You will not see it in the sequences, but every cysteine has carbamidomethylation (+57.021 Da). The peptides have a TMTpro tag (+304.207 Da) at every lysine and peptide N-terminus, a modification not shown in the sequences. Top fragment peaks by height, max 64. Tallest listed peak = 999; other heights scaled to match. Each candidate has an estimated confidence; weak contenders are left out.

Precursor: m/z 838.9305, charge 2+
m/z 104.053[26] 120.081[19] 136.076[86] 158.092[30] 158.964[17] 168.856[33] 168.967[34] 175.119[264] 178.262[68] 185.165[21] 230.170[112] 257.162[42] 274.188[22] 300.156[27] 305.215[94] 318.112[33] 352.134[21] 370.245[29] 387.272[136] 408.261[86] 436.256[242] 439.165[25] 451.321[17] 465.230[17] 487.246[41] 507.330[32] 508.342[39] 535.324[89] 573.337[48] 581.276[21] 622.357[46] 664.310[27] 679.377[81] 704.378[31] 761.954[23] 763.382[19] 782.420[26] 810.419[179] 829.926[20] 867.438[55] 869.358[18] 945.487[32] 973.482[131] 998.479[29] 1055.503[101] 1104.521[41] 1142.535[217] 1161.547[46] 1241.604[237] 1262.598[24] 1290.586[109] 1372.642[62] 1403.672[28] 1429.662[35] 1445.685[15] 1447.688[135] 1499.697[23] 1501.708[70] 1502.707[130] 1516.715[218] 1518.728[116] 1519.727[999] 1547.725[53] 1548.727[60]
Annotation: {"175.12": "y1", "274.19": "y2", "387.27": "y3", "573.34": "y5", "704.38": "y6", "867.44": "y7", "998.48": "y8", "1055.50": "y9", "1142.54": "y10", "1241.60": "y11", "436.26": "b1", "535.32": "b2", "622.36": "b3", "679.38": "b4", "810.42": "b5", "973.48": "b6", "1104.52": "b7", "1161.55": "b8", "1290.59": "b9", "1403.67": "b10", "158.09": "y1-NH3", "257.16": "y2-NH3", "370.25": "y3-NH3", "408.26": "a1", "507.33": "a2", "782.42": "a5", "945.49": "a6", "1262.60": "a9", "829.93": "precursor-H2O(2+)", "300.16": "GEL internal", "318.11": "MGE internal", "352.13": "GMY internal", "439.17": "SGMY internal", "104.05": "imm. M", "136.08": "imm. Y", "305.22": "tag ion"}
Candidate sequences:
1) MVSGMYMGELVR [99%]
Modified residues: only the fixed ones | Precursor mass error: +2.6 ppm | Explained intensity: 53% | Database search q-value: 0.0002 | Stretches of unproven order: none

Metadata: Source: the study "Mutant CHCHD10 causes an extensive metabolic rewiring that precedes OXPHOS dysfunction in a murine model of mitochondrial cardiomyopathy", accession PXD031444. Taxon: Mus musculus. Conditions of this sample: material: heart. Peptides were produced with trypsin as the protease. The spectra come from Orbitrap Fusion Lumos, and fragmentation was by HCD.